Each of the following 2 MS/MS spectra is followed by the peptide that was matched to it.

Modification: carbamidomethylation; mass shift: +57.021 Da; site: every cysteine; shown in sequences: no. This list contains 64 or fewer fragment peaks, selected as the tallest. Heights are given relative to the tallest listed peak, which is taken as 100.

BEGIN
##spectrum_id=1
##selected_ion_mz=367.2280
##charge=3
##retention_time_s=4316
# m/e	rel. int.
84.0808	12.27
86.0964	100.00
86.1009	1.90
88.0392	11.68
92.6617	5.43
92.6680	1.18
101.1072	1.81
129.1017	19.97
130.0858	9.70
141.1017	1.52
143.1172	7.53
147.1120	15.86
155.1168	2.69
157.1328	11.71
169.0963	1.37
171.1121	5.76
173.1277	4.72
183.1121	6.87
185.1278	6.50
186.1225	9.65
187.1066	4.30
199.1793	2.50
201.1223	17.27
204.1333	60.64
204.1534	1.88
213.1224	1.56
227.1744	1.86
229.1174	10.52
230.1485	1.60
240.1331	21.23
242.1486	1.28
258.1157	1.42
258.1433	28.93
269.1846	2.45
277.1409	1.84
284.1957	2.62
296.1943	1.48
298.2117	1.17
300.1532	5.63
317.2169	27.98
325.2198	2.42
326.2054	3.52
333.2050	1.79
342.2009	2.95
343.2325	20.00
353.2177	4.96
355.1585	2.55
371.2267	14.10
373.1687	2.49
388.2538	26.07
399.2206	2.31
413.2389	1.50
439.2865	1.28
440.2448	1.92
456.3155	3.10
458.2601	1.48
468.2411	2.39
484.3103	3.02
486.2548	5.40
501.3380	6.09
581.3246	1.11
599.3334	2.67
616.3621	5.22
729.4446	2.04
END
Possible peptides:
- LSGLLDLALGK: confident, 99%
Formula: C50H90N12O15; Mass error: -2.4 ppm; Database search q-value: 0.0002; Protein match: Alpha-amylase 1A (AMY1A, P0DUB6); Protein's organism: Homo sapiens
Annotated peaks: [(147.1120, "y1"), (204.1333, "y2"), (317.2169, "y3"), (388.2538, "y4"), (501.3380, "y5"), (616.3621, "y6"), (729.4446, "y7"), (201.1223, "b2"), (258.1433, "b3"), (371.2267, "b4"), (484.3103, "b5"), (599.3334, "b6"), (129.1017, "y1-18"), (130.0858, "y1-17"), (186.1225, "y2-18"), (187.1066, "y2-17"), (183.1121, "b2-18"), (240.1331, "b3-18"), (353.2177, "b4-18"), (581.3246, "b6-18"), (173.1277, "a2"), (230.1485, "a3"), (343.2325, "a4"), (456.3155, "a5"), (143.1172, "GL-28 internal"), (157.1328, "LA-28 internal"), (171.1121, "GL internal"), (185.1278, "LA internal"), (199.1793, "LL-28 internal"), (227.1744, "LL internal"), (229.1174, "LD internal"), (242.1486, "ALG internal"), (284.1957, "GLL internal"), (298.2117, "LAL internal"), (300.1532, "DLA internal"), (342.2009, "LLD internal"), (399.2206, "GLLD internal"), (413.2389, "LDLA internal"), (84.0808, "imm. K-17"), (86.0964, "imm. L/I"), (88.0392, "imm. D"), (101.1072, "imm. K")]

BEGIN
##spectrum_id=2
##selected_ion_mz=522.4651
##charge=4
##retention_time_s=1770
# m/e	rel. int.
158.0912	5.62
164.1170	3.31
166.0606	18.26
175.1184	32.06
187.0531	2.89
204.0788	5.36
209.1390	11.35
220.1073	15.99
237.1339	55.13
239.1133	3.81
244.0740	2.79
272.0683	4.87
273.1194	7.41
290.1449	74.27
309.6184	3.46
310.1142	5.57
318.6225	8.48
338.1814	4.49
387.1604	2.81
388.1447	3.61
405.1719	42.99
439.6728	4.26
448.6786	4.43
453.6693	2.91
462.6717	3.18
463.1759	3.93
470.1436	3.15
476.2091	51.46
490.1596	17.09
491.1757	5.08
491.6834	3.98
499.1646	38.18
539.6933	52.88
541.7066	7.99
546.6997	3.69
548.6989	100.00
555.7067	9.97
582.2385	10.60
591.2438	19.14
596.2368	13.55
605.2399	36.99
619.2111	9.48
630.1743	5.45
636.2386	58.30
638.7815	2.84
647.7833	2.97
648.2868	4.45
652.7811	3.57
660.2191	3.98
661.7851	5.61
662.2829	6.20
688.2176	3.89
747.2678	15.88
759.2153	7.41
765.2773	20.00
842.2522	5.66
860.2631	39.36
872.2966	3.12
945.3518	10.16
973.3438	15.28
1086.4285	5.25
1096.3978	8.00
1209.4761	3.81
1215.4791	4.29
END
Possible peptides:
- VHTECCHGDLLECADDR: confident, 99%
Formula: C81H127N27O32S3; Mass error: +0.5 ppm; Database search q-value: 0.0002; Protein match: Albumin (ALB, P02768); Protein's organism: Homo sapiens
Annotated peaks: [(175.1184, "y1"), (290.1449, "y2"), (405.1719, "y3"), (476.2091, "y4"), (636.2386, "y5"), (318.6225, "y5^2"), (765.2773, "y6"), (237.1339, "b2"), (338.1814, "b3"), (462.6717, "b7^2"), (1096.3978, "b9"), (548.6989, "b9^2"), (1209.4761, "b10"), (605.2399, "b10^2"), (661.7851, "b11^2"), (158.0912, "y1-17"), (273.1194, "y2-17"), (387.1604, "y3-18"), (388.1447, "y3-17"), (619.2111, "y5-17"), (309.6184, "y5-18^2"), (747.2678, "y6-18"), (453.6693, "b7-18^2"), (539.6933, "b9-18^2"), (596.2368, "b10-18^2"), (652.7811, "b11-18^2"), (209.1390, "a2"), (239.1133, "HT internal"), (310.1142, "HGD internal"), (470.1436, "CHGD internal"), (662.2829, "b11^2 13C")]

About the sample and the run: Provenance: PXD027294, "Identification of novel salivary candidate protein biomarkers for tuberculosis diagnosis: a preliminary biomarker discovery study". The biological material was derived from Homo sapiens. Saliva from people presenting with symptoms suggestive of tuberculosis was profiled by label-free shotgun proteomics to find candidate diagnostic protein biomarkers. Eleven confirmed TB cases were age-matched with eleven patients with other respiratory diseases, and pooled TB and non-TB samples were also run. Salivary proteins methanol/chloroform precipitated, FASP trypsin digestion, C18 desalting; nanoLC C18 (60 min 6-40% acetonitrile gradient) on Q Exactive Orbitrap, top-10 data-dependent acquisition, positive mode. The proteins were cleaved with trypsin. The mass spectrometer used was Q Exactive, with HCD as the fragmentation method.